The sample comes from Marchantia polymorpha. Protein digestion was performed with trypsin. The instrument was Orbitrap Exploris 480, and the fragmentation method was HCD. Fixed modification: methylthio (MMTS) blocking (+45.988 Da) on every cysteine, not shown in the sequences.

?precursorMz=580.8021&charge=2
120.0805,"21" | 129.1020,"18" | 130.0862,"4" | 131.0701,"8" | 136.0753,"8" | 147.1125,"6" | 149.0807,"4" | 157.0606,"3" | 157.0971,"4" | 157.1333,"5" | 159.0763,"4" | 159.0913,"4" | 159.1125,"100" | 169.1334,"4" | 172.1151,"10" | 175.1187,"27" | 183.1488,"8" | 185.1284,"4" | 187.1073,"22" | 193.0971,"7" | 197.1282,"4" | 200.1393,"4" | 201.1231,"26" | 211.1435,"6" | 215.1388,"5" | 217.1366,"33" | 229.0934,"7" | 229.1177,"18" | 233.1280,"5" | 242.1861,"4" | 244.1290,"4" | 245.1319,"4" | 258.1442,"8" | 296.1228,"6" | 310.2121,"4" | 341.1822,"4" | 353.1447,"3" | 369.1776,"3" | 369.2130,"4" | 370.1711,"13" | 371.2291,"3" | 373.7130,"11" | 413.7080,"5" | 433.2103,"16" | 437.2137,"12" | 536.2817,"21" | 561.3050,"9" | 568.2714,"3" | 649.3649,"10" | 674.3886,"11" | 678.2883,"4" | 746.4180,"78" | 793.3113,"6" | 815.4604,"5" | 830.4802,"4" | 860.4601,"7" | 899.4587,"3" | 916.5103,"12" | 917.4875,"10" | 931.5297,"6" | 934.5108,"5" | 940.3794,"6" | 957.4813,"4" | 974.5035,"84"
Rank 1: SVGGNPIVFDR [fairly high]
Formula: C51H81N15O16
Calculated mass: 1159.5986 Da
Error: -7.7 ppm
Intensity explained: 59%
Backbone bonds with an ion: 8 of 10
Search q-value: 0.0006
Source protein: glutamate-1-semialdehyde 2,1-aminomutase (MARPO_0094s0038, A0A2R6WG96)
Order taken from the database: S1-V2, F9-D10
What each peak is: 175.1187 is y1 | 437.2137 is y3 | 536.2817 is y4 | 649.3649 is y5 | 746.4180 is y6 | 373.7130 is y6++ | 860.4601 is y7 | 917.4875 is y8 | 974.5035 is y9 | 187.1073 is b2 | 244.1290 is b3 | 957.4813 is y9-NH3 | 159.1125 is a2 | 129.1020 is int VG-CO | 157.0971 is int VG | 183.1488 is int PI-CO | 211.1435 is int PI | 229.0934 is int GGN | 310.2121 is int PIV | 120.0805 is F immonium